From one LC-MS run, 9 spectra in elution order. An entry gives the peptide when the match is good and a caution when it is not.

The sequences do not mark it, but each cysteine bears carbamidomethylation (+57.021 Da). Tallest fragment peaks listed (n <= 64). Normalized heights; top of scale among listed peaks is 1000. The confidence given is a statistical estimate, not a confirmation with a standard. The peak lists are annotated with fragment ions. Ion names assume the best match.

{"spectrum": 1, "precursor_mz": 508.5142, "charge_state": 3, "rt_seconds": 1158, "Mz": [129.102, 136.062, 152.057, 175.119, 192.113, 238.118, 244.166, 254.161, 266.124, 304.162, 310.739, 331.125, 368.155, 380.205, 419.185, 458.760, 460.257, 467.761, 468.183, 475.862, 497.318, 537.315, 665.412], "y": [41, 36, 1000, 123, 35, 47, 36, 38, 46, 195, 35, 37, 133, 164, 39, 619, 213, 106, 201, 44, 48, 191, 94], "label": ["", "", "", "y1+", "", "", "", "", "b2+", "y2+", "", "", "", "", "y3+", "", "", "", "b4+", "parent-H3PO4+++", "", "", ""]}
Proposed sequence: HQSDPS[Phospho]EDEDER 85%; alternatively anything else 15%
Modified residues: phosphorylation on S6 | Molecular formula: C55H83N18O31P | Monoisotopic mass: 1522.5209 Da | Neutral mass: 1522.521 Da

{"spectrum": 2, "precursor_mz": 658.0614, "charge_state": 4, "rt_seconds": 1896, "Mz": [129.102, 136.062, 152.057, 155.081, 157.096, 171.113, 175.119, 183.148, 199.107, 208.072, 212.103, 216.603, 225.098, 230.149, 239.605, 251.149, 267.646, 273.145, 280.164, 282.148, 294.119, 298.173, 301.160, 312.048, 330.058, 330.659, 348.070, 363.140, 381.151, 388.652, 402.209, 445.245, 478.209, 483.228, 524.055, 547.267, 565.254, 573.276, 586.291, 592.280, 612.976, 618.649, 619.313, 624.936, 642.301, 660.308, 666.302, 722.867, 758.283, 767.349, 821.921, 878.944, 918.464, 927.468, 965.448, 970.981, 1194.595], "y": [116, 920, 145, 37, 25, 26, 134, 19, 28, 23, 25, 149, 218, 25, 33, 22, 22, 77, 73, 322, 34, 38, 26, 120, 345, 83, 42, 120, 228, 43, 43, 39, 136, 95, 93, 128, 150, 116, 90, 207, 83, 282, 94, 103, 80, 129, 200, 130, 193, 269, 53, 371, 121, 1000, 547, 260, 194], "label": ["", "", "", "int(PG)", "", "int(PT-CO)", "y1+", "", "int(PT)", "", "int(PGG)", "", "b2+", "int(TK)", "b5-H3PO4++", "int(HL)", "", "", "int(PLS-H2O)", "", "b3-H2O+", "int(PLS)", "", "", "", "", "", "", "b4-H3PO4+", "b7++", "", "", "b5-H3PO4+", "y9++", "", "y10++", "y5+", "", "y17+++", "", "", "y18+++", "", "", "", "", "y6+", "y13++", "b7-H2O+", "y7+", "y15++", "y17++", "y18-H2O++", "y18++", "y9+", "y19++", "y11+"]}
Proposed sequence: HSSS[Phospho]PLSPGGPTHLTKPTTTSSSER 75%; alternatively HSS[Phospho]SPLSPGGPTHLTKPTTTSSSER 25%
The doubt is over which residue is modified.
Neutral mass: 2628.216 Da

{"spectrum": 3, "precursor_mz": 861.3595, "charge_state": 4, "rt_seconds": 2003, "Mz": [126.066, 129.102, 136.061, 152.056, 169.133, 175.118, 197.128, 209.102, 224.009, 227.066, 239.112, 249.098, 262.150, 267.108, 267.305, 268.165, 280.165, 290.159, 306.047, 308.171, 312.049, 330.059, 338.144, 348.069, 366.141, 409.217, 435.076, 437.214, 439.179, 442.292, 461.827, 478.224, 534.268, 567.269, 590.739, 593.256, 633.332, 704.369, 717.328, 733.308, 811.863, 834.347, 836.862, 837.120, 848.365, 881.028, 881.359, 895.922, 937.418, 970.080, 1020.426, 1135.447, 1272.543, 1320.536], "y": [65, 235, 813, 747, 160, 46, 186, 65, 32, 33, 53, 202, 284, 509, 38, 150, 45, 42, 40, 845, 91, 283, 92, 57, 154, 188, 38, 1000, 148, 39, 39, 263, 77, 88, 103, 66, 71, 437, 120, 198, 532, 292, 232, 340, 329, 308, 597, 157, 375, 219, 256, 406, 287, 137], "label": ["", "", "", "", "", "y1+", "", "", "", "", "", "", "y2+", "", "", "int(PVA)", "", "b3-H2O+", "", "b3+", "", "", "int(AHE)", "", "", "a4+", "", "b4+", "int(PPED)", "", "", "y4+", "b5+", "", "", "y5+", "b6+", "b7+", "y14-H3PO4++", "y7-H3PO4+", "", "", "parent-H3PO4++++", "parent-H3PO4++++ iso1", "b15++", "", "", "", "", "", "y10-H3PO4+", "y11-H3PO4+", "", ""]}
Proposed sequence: VAHEPVAPPEDKES[Phospho]ESEAKVDGETAS[Phospho]DSESR 75%; alternatively VAHEPVAPPEDKESES[Phospho]EAKVDGETAS[Phospho]DSESR 20%
The doubt is over which residue is modified.
Neutral mass: 3441.409 Da

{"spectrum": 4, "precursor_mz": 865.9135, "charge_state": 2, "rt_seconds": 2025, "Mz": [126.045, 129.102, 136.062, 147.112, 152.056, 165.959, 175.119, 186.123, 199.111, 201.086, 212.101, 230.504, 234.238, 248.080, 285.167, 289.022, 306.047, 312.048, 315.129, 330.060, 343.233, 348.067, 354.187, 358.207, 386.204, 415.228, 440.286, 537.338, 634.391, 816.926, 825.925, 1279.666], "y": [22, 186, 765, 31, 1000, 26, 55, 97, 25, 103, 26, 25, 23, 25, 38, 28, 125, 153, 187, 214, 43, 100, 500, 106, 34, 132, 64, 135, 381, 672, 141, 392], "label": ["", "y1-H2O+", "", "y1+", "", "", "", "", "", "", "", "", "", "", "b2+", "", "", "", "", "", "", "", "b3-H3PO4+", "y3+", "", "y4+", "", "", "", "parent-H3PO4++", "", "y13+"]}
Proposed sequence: RQS[Phospho]PPASGEVNLGPNK 90%
Modified residues: phosphorylation on S3 | Molecular formula: C69H116N23O27P | Monoisotopic mass: 1729.8149 Da | Neutral mass: 1729.812 Da

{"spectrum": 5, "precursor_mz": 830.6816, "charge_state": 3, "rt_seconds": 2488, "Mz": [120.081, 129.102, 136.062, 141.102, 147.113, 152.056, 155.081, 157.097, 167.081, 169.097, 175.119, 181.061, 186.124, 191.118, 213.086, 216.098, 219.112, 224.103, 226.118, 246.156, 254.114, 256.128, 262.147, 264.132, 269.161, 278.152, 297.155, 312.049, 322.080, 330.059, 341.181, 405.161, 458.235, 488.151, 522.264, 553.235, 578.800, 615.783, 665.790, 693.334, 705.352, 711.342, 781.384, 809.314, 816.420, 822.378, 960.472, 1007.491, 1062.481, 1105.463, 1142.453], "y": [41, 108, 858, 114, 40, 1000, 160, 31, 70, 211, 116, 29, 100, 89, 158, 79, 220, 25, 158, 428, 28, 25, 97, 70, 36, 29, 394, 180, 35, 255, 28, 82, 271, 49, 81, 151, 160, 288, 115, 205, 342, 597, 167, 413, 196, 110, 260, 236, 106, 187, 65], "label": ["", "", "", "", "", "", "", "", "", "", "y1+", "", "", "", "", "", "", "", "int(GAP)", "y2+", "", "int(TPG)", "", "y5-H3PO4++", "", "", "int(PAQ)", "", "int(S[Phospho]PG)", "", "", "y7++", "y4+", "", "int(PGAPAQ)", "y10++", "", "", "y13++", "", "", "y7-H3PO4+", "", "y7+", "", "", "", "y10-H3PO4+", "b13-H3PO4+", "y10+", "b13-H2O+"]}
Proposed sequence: GGAPDPS[Phospho]PGATATPGAPAQPSS[Phospho]PDAR 65%; alternatively GGAPDPS[Phospho]PGATATPGAPAQPS[Phospho]SPDAR 10%; alternatively GGAPDPSPGATAT[Phospho]PGAPAQPSS[Phospho]PDAR 5%; alternatively GGAPDPSPGAT[Phospho]ATPGAPAQPSS[Phospho]PDAR 5%
The doubt is over which residue is modified.
Neutral mass: 2489.023 Da

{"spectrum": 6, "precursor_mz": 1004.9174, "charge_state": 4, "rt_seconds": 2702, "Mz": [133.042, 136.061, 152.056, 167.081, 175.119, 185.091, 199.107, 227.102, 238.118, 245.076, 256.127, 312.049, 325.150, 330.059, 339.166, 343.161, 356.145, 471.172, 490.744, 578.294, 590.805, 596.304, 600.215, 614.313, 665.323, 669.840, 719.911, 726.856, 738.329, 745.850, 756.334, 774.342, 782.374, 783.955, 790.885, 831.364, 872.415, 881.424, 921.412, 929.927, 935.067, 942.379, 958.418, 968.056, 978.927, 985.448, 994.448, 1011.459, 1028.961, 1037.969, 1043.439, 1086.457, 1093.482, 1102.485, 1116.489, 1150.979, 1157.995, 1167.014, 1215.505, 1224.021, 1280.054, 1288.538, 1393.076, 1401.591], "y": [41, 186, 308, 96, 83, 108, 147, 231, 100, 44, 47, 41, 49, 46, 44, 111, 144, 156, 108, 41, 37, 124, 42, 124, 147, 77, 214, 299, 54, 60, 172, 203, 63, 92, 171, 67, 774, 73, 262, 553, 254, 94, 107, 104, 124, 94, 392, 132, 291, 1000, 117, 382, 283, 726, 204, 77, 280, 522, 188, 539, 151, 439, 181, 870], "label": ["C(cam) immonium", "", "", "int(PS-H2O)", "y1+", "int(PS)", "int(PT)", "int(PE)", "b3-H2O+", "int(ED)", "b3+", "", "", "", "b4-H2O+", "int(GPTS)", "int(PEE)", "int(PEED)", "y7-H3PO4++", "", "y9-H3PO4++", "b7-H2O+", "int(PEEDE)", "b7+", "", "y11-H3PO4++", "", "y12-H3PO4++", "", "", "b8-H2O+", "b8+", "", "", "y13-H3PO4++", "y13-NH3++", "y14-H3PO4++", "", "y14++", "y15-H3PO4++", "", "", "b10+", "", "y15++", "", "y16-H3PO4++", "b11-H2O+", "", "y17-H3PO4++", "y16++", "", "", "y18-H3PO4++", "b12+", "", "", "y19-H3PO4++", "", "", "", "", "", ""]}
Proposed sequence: TGPTSGLCPSASPEEDEESEDYQNSASIHQWRES[Phospho]R 60%; alternatively TGPTSGLCPSASPEEDEESEDYQNS[Phospho]ASIHQWRESR 20%; alternatively TGPTSGLCPSASPEEDEESEDYQNSAS[Phospho]IHQWRESR 20%
The doubt is over which residue is modified.
Neutral mass: 4015.640 Da

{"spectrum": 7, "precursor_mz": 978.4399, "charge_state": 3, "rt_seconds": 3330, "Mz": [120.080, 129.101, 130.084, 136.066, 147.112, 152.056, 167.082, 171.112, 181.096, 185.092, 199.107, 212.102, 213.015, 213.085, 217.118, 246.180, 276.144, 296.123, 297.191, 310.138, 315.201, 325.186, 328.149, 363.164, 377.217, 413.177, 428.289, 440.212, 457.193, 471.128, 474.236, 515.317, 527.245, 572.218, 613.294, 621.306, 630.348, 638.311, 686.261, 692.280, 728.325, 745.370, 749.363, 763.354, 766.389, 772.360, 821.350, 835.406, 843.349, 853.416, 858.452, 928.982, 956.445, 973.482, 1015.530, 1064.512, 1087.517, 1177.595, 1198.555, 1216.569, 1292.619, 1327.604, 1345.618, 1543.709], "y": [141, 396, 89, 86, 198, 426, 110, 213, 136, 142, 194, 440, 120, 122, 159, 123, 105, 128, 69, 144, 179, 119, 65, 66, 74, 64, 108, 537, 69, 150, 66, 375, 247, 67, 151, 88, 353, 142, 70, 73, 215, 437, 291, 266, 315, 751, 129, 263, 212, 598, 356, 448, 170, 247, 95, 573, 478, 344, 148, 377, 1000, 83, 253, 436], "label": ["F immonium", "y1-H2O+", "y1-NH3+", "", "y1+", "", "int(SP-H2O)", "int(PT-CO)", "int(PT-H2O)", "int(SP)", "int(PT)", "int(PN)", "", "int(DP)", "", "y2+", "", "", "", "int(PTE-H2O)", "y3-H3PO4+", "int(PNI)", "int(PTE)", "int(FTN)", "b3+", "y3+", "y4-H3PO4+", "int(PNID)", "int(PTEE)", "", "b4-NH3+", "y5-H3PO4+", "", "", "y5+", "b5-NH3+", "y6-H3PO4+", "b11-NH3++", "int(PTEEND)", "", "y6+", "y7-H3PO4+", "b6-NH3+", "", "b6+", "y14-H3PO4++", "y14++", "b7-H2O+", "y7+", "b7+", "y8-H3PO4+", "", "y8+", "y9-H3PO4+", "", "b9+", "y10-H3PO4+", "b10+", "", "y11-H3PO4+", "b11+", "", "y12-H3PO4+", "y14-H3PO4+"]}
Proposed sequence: KFTNFQSPNIDPTEENDLDDSLS[Phospho]VK 98%
Modified residues: phosphorylation on S23 | Molecular formula: C123H190N31O50P | Monoisotopic mass: 2932.3015 Da | Neutral mass: 2932.298 Da

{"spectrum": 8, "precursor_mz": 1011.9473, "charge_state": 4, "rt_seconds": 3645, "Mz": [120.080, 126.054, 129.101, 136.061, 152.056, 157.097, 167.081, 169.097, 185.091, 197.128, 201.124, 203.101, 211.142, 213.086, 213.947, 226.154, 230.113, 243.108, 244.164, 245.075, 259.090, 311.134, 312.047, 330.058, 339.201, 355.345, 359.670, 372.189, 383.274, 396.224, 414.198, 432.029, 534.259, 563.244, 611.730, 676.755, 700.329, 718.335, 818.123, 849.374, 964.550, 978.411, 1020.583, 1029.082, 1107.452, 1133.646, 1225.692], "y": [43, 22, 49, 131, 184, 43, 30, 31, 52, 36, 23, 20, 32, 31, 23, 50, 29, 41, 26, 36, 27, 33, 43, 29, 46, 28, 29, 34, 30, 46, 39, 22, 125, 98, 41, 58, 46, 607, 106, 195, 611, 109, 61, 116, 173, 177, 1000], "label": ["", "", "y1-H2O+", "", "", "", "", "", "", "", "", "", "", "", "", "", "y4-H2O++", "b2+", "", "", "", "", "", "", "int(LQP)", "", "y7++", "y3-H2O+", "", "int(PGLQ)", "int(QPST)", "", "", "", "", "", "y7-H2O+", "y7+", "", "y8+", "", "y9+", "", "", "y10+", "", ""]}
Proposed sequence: NQMGDSNISS[Phospho]PGLQPSTQLSNLGSTETLEEMPSGSQDK 25%; alternatively NQMGDSNIS[Phospho]SPGLQPSTQLSNLGSTETLEEMPSGSQDK 5%; alternatively NQMGDS[Phospho]NISSPGLQPSTQLSNLGSTETLEEMPSGSQDK 5%; alternatively anything else 65%
The doubt is over which residue is modified.
Neutral mass: 4043.760 Da

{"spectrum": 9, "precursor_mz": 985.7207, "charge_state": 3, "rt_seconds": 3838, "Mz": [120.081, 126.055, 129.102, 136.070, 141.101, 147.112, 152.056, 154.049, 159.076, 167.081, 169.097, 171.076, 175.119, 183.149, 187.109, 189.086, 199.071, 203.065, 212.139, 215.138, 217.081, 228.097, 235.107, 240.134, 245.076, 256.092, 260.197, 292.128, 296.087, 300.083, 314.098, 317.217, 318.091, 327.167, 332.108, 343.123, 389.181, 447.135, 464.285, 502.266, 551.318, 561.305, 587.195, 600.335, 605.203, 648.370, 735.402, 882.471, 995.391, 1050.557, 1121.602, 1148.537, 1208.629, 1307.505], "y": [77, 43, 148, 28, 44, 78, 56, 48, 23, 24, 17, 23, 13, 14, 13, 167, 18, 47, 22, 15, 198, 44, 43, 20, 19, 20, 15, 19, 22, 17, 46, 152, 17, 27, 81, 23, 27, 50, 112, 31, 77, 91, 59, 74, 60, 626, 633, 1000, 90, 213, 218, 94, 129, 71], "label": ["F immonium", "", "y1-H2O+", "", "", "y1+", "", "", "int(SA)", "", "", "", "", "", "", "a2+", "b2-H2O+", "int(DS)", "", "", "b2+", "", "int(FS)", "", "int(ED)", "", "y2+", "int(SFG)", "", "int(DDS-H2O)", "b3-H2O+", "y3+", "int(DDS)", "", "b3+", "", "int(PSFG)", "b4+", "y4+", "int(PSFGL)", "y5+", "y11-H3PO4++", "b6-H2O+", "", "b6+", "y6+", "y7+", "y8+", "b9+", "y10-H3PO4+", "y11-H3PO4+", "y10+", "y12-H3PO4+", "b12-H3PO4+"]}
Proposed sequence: SEDDSAKFDS[Phospho]NEEDSAS[Phospho]VFSPSFGLK 95%
Modified residues: phosphorylation on S10 and phosphorylation on S17 | Molecular formula: C119H177N29O55P2 | Monoisotopic mass: 2954.1420 Da | Neutral mass: 2954.140 Da

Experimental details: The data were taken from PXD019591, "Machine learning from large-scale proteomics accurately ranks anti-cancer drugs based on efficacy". The sample originates from Homo sapiens. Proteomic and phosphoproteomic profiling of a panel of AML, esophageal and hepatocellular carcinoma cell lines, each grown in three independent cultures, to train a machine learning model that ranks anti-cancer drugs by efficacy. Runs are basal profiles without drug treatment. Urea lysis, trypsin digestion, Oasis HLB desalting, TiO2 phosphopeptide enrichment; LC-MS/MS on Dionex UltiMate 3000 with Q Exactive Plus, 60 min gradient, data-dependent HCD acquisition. Experimental condition: material: cancer cell line. Digest: trypsin. MS used: Q Exactive Plus.